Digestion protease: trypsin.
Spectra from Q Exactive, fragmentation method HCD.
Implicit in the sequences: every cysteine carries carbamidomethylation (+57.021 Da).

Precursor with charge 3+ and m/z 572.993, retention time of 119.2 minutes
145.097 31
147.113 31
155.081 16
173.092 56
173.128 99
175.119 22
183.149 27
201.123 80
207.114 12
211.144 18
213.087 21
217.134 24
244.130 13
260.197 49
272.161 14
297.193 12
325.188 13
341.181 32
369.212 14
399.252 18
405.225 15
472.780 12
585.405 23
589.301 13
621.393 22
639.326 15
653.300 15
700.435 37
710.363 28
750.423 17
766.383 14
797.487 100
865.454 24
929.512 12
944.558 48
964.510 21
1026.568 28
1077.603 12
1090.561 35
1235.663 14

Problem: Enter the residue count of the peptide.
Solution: 16 amino acid residues.

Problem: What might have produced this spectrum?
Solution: TAVPLSALVDEPVHIR (firm)

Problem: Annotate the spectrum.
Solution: [(145.097, "a2"), (155.081, "b2-18"), (173.092, "b2"), (175.119, "y1"), (272.161, "b3"), (369.212, "b4"), (621.393, "y5"), (750.423, "y6"), (865.454, "y7"), (964.510, "y8"), (1077.603, "y9"), (1235.663, "y11")]

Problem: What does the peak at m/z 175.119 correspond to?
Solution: That's y1 at m/z 175.119, in other words the last residue (R), charge 1+.